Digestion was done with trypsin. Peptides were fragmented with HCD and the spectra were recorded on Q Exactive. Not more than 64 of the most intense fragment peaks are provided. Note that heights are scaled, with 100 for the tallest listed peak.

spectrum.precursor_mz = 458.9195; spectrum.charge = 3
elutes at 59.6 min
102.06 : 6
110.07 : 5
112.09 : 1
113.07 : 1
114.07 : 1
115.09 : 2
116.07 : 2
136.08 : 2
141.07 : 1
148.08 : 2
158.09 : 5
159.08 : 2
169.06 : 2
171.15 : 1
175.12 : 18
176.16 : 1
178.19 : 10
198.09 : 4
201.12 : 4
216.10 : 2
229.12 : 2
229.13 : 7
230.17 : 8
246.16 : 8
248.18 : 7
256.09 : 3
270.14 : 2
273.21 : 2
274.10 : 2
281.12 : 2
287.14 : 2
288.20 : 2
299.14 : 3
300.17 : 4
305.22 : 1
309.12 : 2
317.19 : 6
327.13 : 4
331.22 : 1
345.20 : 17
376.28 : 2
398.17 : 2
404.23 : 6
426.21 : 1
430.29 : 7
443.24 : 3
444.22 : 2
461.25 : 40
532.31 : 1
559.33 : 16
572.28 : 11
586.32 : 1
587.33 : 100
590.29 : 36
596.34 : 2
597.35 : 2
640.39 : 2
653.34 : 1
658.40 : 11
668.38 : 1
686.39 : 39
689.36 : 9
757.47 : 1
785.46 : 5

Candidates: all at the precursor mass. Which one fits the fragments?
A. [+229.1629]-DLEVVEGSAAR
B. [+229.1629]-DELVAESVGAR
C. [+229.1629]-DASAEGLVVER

Candidate A. Matched b and y ions per candidate: 11 for A, 6 for B and 2 for C.

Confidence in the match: 99%
What each peak is:
175.12,y1
246.16,y2
317.19,y3
404.23,y4
461.25,y5
590.29,y6
689.36,y7
345.20,b1
587.33,b3
686.39,b4
785.46,b5
158.09,y1-NH3
229.13,y2-NH3
300.17,y3-NH3
443.24,y5-H2O
444.22,y5-NH3
572.28,y6-H2O
287.14,y6-NH3 2+
668.38,b4-H2O
430.29,a2
559.33,a3
658.40,a4
757.47,a5
141.07,SA-H2O internal
159.08,SA internal
198.09,GSA-H2O internal
201.12,EV-CO internal
216.10,GSA internal
229.12,EV internal
256.09,EGS-H2O internal
274.10,EGS internal
102.06,imm(E)
112.09,imm(R-NH3)
230.17,intact tag